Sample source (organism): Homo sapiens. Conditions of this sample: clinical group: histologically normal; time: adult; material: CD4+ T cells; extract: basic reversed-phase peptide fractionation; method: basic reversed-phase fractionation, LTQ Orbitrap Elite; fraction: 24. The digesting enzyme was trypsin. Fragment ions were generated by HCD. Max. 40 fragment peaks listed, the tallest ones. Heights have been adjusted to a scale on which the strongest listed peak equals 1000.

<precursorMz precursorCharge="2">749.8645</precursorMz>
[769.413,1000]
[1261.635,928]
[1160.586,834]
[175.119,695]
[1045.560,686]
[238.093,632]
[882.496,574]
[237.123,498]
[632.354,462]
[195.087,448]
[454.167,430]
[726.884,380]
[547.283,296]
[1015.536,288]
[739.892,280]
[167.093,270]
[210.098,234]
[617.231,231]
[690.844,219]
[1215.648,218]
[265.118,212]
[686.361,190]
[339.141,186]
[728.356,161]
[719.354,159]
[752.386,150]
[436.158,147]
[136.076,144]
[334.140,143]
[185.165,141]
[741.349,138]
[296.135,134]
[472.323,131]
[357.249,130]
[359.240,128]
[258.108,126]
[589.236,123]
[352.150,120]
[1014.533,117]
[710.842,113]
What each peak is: y1 +R at 175.12; y3 +AL at 359.24; y4 +L at 472.32; y5 +C(+57.02) at 632.35; y6 +H at 769.41; y7 +I at 882.50; y8 +Y at 1045.56; y9 +D at 1160.59; y10 +T at 1261.64; b2 +(+43.01)-GH at 238.09; b3 +T at 339.14; b4 +D at 454.17; b5 +Y at 617.23; y6-NH3 at 752.39; y11-H2O^2 at 690.84; b4-H2O at 436.16; a2 at 210.10; a5 at 589.24; parent-NH3^2 at 741.35; Imm-Y at 136.08
Best candidate: (+43.01)-GHTDYIHC(+57.02)LALR (confident)
Modifications: carbamylation on the N-terminus and carbamidomethylation on C8
Calculated mass: 1497.7147 Da
Precursor error: -0.2 ppm
Intensity explained: 65%
Bond coverage: 9 of 11
Protein match: THO complex subunit 6 (THOC6, Q86W42)
Measured neutral mass: 1497.714 Da